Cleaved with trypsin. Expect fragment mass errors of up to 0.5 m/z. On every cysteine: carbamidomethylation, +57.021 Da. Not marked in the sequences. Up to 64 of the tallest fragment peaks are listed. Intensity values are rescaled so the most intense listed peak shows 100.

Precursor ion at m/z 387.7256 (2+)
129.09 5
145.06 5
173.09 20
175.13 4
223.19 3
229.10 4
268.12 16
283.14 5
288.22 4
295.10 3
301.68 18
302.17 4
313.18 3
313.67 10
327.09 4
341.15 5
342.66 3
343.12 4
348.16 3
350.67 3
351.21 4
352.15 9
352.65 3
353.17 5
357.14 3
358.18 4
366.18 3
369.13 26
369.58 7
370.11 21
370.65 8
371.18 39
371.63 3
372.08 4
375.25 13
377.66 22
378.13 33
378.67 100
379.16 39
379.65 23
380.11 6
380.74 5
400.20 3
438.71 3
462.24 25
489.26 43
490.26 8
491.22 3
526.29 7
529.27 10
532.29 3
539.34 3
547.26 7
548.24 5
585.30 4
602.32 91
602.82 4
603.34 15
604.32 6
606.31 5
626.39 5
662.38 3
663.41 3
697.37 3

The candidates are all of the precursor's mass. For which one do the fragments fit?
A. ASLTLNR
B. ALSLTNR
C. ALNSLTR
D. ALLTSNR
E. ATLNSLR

Selected: E, ATLNSLR.

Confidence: 0.99
Peak assignments:
a2 145.06
b2 173.09
y1 175.13
b3-H2O 268.12
y2 288.22
y5²⁺ 301.68
y6²⁺ 352.15
y3-NH3 358.18
y3 375.25
p-H2O²⁺ 378.67
b4 400.20
y4 489.26
y4+i 490.26
y5-NH3 585.30
y5 602.32